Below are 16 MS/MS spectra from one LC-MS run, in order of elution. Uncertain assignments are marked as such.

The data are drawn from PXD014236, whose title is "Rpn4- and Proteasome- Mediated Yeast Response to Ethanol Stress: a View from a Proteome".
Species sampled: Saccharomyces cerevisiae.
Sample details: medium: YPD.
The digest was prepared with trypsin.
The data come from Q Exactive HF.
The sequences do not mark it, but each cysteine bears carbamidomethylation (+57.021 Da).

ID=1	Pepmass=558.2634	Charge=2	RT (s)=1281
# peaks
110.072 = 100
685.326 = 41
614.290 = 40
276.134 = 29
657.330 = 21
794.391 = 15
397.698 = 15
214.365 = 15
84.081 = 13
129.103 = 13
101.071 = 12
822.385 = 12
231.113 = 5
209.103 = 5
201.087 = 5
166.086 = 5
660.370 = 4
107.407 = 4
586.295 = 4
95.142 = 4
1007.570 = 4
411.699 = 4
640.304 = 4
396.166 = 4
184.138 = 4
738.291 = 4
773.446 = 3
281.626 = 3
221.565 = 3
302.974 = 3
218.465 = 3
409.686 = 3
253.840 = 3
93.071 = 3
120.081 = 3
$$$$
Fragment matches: 166.086: y1, 614.290: b6, 685.326: b7, 822.385: b8, 411.699: b8 2+, 276.134: y2-H2O, 586.295: a6, 657.330: a7, 794.391: a8, 201.087: int. EA, 209.103: int. AH, 101.071: imm(Q), 110.072: imm(H), 120.081: imm(F)
Proposed sequence: RPSSGEAHQF (uncertain, 60%) / other (uncertain, 40%)

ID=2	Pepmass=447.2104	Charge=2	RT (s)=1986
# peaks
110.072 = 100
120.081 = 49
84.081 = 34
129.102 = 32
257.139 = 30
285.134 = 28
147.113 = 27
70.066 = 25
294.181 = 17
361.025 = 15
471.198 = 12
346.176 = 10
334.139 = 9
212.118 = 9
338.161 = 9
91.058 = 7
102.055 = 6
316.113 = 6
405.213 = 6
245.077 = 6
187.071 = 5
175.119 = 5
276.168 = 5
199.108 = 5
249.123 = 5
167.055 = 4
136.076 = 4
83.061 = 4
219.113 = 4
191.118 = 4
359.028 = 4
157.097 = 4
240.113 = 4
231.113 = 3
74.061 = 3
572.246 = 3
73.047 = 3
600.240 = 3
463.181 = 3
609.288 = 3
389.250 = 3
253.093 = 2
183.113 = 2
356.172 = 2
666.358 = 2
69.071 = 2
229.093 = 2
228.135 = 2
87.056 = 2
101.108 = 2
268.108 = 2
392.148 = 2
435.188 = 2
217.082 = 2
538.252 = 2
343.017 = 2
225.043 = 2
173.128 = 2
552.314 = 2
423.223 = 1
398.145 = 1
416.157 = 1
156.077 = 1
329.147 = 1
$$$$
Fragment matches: 147.113: y1, 294.181: y2, 423.223: y3, 538.252: y4, 609.288: y5, 285.134: b2, 356.172: b3, 471.198: b4, 600.240: b5, 129.102: y1-H2O, 276.168: y2-H2O, 405.213: y3-H2O, 338.161: b3-H2O, 257.139: a2, 572.246: a5, 187.071: int. AD, 191.118: int. FA-CO, 217.082: int. DE-CO, 219.113: int. FA, 245.077: int. DE, 316.113: int. ADE, 334.139: int. FAD, 392.148: int. DEF, 463.181: int. FADE, 84.081: imm(K-NH3), 101.108: imm(K), 102.055: imm(E), 110.072: imm(H), 120.081: imm(F)
Proposed sequence: HFADEFK (probable, 95%)

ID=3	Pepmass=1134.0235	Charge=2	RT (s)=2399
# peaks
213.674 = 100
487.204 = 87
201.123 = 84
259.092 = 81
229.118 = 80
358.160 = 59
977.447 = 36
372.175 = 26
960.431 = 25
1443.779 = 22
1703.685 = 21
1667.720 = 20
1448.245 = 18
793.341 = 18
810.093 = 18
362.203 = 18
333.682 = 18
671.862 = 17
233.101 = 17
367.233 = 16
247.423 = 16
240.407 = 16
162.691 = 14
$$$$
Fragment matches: 362.203: y3, 977.447: y9, 229.118: b2, 358.160: b3, 487.204: b4, 960.431: y9-NH3, 201.123: a2, 259.092: int. EE, 372.175: int. IEE
Proposed sequence: DIEEINSTSSNVGKDDAENTK via the M+1 peak (probable, 90%)

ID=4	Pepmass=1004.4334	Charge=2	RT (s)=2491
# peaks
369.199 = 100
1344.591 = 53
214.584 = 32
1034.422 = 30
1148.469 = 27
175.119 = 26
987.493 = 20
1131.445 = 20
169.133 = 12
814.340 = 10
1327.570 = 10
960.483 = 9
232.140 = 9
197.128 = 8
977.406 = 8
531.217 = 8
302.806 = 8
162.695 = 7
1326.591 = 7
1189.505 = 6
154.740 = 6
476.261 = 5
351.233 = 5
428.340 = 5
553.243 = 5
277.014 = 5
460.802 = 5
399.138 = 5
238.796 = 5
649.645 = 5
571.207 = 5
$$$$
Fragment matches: 175.119: y1, 232.140: y2, 369.199: y3, 814.340: y7, 977.406: y8, 1034.422: y9, 1148.469: y10, 1344.591: y12, 553.243: y5-H2O, 1131.445: y10-NH3, 1326.591: y12-H2O, 1327.570: y12-NH3, 531.217: b5-H2O, 169.133: int. PV-CO, 197.128: int. PV
Proposed sequence: ADFTNNPVNGYNESDHGR via the M+1 peak (probable, 90%)

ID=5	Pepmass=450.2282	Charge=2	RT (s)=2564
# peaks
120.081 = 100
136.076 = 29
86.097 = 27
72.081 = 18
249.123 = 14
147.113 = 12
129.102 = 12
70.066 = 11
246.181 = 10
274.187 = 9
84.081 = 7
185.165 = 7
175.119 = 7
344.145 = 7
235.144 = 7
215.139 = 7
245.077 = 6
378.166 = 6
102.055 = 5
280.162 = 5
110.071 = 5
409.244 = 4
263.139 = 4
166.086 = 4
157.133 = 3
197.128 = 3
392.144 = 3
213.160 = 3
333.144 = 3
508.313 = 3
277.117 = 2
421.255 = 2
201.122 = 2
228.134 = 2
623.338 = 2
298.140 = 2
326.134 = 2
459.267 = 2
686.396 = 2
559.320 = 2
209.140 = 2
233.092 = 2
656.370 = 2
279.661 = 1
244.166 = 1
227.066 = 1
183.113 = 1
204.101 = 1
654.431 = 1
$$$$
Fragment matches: 147.113: y1, 246.181: y2, 409.244: y3, 508.313: y4, 623.338: y5, 277.117: b2, 392.144: b3, 129.102: y1-H2O, 249.123: a2, 227.066: int. ED-H2O, 235.144: int. VY-CO, 245.077: int. ED, 263.139: int. VY, 326.134: int. EDV-H2O, 344.145: int. EDV, 378.166: int. DVY, 72.081: imm(V), 84.081: imm(K-NH3), 102.055: imm(E), 120.081: imm(F), 136.076: imm(Y)
Proposed sequence: FEDVYVK (favoured, 70%) / other (outside chance, 30%)

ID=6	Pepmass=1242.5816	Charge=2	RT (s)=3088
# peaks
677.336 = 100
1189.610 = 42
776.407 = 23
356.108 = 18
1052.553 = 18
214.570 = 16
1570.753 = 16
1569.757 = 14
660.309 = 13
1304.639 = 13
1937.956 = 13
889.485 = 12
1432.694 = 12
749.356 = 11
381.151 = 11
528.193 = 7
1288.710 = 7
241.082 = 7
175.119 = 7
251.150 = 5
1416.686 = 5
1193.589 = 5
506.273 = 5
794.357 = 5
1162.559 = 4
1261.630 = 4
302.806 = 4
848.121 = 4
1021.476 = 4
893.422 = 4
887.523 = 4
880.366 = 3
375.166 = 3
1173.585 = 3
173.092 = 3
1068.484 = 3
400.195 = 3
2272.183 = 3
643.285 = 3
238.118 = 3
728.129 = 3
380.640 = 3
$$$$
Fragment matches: 175.119: y1, 677.336: y5, 776.407: y6, 889.485: y7, 1052.553: y8, 1189.610: y9, 1304.639: y10, 1432.694: y11, 1569.757: y12, 1937.956: y16, 400.195: y3-NH3, 660.309: y5-NH3, 241.082: b2-H2O, 356.108: b3-H2O, 528.193: b5-H2O, 173.092: int. AT, 251.150: int. LH, 375.166: int. PYN, 381.151: int. HQD, 506.273: int. PASLH, 1570.753: y12 isotope
Proposed sequence: EEDATPASLHQDHYLVPYNQR via the M+1 peak (secure, 99%)

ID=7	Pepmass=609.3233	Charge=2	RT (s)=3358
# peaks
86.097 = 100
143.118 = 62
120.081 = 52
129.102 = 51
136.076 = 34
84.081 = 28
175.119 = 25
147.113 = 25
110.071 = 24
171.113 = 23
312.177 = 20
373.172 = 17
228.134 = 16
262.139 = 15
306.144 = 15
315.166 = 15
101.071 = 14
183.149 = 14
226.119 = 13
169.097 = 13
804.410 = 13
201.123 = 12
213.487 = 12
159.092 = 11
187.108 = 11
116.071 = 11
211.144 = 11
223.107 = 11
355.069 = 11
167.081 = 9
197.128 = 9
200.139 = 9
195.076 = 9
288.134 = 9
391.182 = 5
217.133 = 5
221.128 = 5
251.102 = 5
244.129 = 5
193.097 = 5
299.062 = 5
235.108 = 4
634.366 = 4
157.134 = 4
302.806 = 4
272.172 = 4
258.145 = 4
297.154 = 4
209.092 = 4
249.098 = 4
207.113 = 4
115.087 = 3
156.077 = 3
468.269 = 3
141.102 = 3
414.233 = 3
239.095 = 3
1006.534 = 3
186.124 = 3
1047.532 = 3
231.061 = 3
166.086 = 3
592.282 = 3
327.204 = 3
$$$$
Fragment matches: 147.113: y1, 262.139: y2, 391.182: y3, 804.410: y7, 1047.532: y10, 171.113: b2, 228.134: b3, 315.166: b4, 414.233: b5, 129.102: y1-H2O, 244.129: y2-H2O, 373.172: y3-H2O, 297.154: b4-H2O, 143.118: a2, 200.139: a3, 258.145: int. LGS, 327.204: int. NLV, 84.081: imm(K-NH3), 86.097: imm(L/I)
Proposed sequence: GLGSVSNLVEDK (secure, 99%)

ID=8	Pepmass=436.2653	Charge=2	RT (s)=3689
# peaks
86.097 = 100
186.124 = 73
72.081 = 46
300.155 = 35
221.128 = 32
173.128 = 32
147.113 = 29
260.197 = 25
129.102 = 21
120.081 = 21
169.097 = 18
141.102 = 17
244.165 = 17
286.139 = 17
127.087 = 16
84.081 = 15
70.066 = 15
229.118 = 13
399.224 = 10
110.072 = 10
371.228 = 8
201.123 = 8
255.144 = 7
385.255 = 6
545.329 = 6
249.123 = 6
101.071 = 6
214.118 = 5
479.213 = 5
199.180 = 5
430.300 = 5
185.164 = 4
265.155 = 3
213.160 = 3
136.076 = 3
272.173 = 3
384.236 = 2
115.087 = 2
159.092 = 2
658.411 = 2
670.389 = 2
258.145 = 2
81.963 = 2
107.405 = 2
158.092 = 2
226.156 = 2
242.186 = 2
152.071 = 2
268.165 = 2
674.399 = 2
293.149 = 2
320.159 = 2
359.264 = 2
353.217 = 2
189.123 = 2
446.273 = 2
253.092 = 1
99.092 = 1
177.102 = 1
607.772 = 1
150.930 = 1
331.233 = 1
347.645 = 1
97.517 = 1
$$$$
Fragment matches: 147.113: y1, 260.197: y2, 359.264: y3, 430.300: y4, 545.329: y5, 658.411: y6, 214.118: b2, 129.102: y1-H2O, 242.186: y2-H2O, 186.124: a2, 185.164: int. VL-CO, 201.123: int. LD-CO, 213.160: int. VL, 229.118: int. LD, 286.139: int. DAV, 300.155: int. LDA, 399.224: int. VLDA, 72.081: imm(V), 84.081: imm(K-NH3), 86.097: imm(L/I)
Proposed sequence: NVLDAVIK (probable, 90%)

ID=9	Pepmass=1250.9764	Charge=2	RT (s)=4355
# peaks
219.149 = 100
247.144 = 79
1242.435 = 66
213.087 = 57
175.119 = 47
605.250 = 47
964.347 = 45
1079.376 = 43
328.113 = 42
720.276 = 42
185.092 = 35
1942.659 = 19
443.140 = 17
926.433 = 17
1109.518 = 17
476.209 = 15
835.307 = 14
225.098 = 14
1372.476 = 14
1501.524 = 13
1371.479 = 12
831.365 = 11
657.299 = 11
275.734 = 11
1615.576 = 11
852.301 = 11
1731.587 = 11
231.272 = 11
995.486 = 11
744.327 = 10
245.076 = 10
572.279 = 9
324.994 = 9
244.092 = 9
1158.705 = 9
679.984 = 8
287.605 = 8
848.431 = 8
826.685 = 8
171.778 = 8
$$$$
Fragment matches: 175.119: y1, 476.209: y4, 605.250: y5, 720.276: y6, 835.307: y7, 964.347: y8, 1079.376: y9, 1242.435: y10, 1371.479: y11, 1942.659: y16, 247.144: b2, 219.149: a2, 185.092: int. PD-CO, 213.087: int. PD, 245.076: int. DE, 328.113: int. DPD, 443.140: int. DPDD, 1372.476: y11 isotope
Proposed sequence: FVVPDPDDDEEYDEDDEEGDR via the M+1 peak (secure, 99%)

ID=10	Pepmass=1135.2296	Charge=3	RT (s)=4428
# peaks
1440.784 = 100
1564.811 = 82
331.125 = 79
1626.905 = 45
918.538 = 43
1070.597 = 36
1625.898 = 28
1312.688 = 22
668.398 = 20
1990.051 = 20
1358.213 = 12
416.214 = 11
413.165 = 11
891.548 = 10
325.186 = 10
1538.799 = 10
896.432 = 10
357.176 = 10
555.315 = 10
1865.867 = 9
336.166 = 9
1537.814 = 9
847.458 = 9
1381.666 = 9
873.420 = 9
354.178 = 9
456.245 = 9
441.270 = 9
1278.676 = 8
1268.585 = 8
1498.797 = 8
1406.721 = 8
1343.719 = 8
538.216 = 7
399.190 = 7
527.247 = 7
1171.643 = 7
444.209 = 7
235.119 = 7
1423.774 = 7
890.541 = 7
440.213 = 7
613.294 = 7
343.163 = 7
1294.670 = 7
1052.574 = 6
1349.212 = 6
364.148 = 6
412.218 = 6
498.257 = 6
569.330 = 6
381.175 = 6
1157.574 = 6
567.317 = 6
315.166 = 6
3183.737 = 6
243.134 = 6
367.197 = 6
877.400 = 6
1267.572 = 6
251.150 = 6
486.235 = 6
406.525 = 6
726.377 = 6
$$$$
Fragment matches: 1070.597: y9, 1171.643: y10, 1343.719: y12, 1440.784: y13, 1625.898: y15, 1358.213: y25 2+, 331.125: b3, 444.209: b4, 1406.721: y26-H2O 2+, 416.214: a4, 315.166: int. SNI, 343.163: int. DNI, 357.176: int. NIE, 364.148: int. TFD, 1626.905: y15 isotope
Proposed sequence: TDNIEDPN[+0.9840]LSSNITFDGKPTATPSPFRPLEK via the M+1 peak (uncertain, 50%) / TDNIEDPNLSSN[+0.9840]ITFDGKPTATPSPFRPLEK via the M+1 peak (uncertain, 40%)

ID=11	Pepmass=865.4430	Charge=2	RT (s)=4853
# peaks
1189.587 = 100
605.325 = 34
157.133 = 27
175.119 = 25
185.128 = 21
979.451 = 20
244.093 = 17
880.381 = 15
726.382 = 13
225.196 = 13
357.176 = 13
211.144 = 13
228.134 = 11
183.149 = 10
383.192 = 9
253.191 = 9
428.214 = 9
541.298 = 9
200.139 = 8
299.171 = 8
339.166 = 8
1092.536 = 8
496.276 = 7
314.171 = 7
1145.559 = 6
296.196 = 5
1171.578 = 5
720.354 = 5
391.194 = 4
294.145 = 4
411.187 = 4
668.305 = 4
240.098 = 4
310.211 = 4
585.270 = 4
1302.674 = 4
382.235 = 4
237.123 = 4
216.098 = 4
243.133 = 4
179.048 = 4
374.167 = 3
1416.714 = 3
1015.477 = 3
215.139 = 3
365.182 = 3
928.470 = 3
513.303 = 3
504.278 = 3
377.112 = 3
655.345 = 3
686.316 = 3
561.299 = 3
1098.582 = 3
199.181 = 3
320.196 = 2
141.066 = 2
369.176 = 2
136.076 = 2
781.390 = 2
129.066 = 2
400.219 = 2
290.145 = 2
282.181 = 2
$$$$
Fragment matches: 175.119: y1, 290.145: y2, 391.194: y3, 504.278: y4, 605.325: y5, 720.354: y6, 880.381: y7, 979.451: y8, 1092.536: y9, 1189.587: y10, 1302.674: y11, 1416.714: y12, 185.128: b2, 314.171: b3, 428.214: b4, 541.298: b5, 374.167: y3-NH3, 1171.578: y10-H2O, 411.187: b4-NH3, 157.133: a2, 400.219: a4, 513.303: a5, 183.149: int. LP-CO, 200.139: int. NL-CO, 211.144: int. LP, 215.139: int. TI, 216.098: int. EN-CO, 228.134: int. NL, 243.133: int. LE, 244.093: int. EN, 310.211: int. PIV, 339.166: int. LEN-H2O, 357.176: int. LEN, 377.112: int. CDT, 585.270: int. PIVCD, 686.316: int. PIVCDT
Proposed sequence: ALENLPIVCDTITDR (secure, 99%)

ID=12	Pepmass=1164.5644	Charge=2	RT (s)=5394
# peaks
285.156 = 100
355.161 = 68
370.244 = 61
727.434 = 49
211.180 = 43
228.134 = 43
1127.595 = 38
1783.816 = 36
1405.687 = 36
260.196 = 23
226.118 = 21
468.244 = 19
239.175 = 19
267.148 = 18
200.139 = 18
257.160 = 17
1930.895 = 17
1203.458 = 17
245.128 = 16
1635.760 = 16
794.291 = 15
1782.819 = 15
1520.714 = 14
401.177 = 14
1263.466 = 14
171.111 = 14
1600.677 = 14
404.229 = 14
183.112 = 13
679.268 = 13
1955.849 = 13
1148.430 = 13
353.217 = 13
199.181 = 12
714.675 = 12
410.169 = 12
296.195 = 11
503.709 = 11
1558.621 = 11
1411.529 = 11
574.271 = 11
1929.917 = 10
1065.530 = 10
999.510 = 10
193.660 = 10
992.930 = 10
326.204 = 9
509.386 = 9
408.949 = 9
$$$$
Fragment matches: 260.196: y2, 727.434: y6, 1127.595: y9, 1405.687: y11, 1520.714: y12, 1635.760: y13, 1782.819: y14, 1929.917: y15, 171.111: b2, 228.134: b3, 285.156: b4, 1600.677: b14, 267.148: b4-H2O, 200.139: a3, 257.160: a4, 355.161: int. PQE, 401.177: int. DER, 410.169: int. FFD, 468.244: int. PQEI, 1783.816: y14 isotope
Proposed sequence: GIGGIFFDDYDERDPQEILK via the M+1 peak (secure, 99%)

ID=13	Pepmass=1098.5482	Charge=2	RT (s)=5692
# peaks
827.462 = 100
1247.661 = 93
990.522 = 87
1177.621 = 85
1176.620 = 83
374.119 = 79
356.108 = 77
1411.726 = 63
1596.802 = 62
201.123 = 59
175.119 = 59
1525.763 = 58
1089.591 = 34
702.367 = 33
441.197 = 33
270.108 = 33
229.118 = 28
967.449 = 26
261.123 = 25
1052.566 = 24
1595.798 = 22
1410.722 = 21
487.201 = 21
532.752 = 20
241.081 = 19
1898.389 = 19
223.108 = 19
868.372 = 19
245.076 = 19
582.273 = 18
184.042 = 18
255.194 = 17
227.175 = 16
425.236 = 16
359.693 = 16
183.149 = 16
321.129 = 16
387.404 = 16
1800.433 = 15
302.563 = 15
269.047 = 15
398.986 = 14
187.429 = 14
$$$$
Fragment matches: 175.119: y1, 827.462: y7, 990.522: y8, 1089.591: y9, 1176.620: y10, 1247.661: y11, 1410.722: y12, 1595.798: y14, 374.119: b3, 487.201: b4, 241.081: b2-H2O, 356.108: b3-H2O, 582.273: b5-H2O, 201.123: int. DI-CO, 227.175: int. II, 229.118: int. DI, 245.076: int. ED, 261.123: int. YP, 425.236: int. PVVE, 1177.621: y10 isotope, 1411.726: y12 isotope, 1596.802: y14 isotope
Proposed sequence: EEDIIANYASVYPVVEVER via the M+1 peak (probable, 90%) / EEDIIAN[+0.9840]YASVYPVVEVER (outside chance, 5%)

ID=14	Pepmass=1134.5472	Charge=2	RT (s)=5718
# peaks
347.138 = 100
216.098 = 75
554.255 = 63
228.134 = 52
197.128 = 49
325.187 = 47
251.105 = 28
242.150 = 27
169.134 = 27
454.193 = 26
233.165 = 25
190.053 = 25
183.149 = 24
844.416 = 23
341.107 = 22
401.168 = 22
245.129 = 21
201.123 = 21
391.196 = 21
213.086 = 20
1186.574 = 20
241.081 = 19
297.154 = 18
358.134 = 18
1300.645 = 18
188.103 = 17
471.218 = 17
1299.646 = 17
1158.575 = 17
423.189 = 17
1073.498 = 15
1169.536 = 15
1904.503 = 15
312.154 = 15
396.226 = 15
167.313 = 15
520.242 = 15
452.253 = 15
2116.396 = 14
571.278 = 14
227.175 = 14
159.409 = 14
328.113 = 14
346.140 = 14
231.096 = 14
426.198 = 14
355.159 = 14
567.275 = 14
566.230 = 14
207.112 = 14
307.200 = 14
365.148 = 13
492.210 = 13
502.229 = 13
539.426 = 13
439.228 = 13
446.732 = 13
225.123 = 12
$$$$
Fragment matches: 251.105: y2, 365.148: y3, 391.196: b3, 520.242: b4, 844.416: b7, 1073.498: b9, 1186.574: b10, 1299.646: b11, 347.138: y3-H2O, 502.229: b4-H2O, 1169.536: b10-NH3, 1158.575: a10, 325.187: int. PVQ, 358.134: int. QND, 439.228: int. PVQN, 471.218: int. QNDI, 492.210: int. QESF, 554.255: int. PVQND, 1300.645: b11 isotope
Proposed sequence: FKDEPVQNDILQESFINTM (probable, 90%)

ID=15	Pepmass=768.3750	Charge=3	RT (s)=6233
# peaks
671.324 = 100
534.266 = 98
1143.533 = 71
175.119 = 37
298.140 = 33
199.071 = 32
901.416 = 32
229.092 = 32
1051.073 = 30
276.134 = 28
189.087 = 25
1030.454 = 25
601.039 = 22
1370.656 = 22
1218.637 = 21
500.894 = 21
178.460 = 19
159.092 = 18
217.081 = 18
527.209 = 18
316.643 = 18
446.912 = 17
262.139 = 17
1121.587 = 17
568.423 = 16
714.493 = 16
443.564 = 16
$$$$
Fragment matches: 175.119: y1, 534.266: y4, 671.324: y5, 901.416: y7, 1030.454: y8, 1143.533: y9, 1370.656: y11, 217.081: b2, 199.071: b2-H2O, 298.140: b3-H2O, 527.209: b5-NH3, 189.087: a2, 229.092: int. NN, 276.134: int. FQ
Proposed sequence: DTVNNIFQNLLETEHPFDR via the M+1 peak (probable, 90%)

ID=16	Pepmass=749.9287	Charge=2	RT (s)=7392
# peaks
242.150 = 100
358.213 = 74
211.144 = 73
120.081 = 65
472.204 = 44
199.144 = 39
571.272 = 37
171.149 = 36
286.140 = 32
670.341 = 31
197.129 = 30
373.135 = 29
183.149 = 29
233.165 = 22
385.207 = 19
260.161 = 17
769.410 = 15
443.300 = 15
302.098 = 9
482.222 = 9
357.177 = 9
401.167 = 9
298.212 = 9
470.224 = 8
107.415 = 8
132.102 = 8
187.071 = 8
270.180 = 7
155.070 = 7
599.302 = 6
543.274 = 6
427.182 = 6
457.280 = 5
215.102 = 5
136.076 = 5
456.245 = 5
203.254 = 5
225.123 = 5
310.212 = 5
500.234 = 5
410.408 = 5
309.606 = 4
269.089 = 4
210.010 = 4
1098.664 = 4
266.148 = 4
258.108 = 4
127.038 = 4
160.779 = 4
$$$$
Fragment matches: 132.102: y1, 260.161: y2, 199.144: b2, 298.212: b3, 599.302: b6, 670.341: b7, 769.410: b8, 242.150: y2-H2O, 171.149: a2, 258.108: int. ADA, 286.140: int. VDA, 302.098: int. DAD, 310.212: int. VPL, 357.177: int. ADAV, 358.213: int. PLF, 373.135: int. DADA, 385.207: int. VVDA, 401.167: int. VDAD, 457.280: int. VPLF, 120.081: imm(F)
Proposed sequence: VVVDADAVPLFIQL (secure, 99%)